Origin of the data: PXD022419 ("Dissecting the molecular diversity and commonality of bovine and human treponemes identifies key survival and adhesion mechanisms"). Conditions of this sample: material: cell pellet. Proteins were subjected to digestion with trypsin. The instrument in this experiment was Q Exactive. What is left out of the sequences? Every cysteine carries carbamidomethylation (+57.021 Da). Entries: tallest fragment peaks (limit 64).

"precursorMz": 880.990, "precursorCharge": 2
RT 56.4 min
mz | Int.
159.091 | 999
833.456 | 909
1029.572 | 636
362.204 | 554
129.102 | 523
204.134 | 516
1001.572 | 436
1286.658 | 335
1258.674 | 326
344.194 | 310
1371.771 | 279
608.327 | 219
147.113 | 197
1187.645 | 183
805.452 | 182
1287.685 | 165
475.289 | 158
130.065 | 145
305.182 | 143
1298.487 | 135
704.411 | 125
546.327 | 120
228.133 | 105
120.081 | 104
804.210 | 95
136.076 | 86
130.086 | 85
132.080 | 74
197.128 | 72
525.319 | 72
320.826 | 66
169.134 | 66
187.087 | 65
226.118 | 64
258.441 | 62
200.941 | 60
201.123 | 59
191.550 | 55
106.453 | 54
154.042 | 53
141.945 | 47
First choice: RVTIAYEPVWAIGTGK - almost certain
Formula: C82H129N21O22 | Explained intensity: 70% | Backbone bonds with an ion: 9 of 15 | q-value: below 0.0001
Fragment matches: y1 at 147.113; y2 at 204.134; y3 at 305.182; y4 at 362.204; y5 at 475.289; y6 at 546.327; b6 at 704.411; b7 at 833.456; b9 at 1029.572; b10^2+ at 608.327; y1-18 at 129.102; y1-17 at 130.086; y4-18 at 344.194; a9 at 1001.572; int(PV-28) at 169.134; int(PV) at 197.128; int(VT) at 201.123; imm Y at 136.076; imm W at 159.091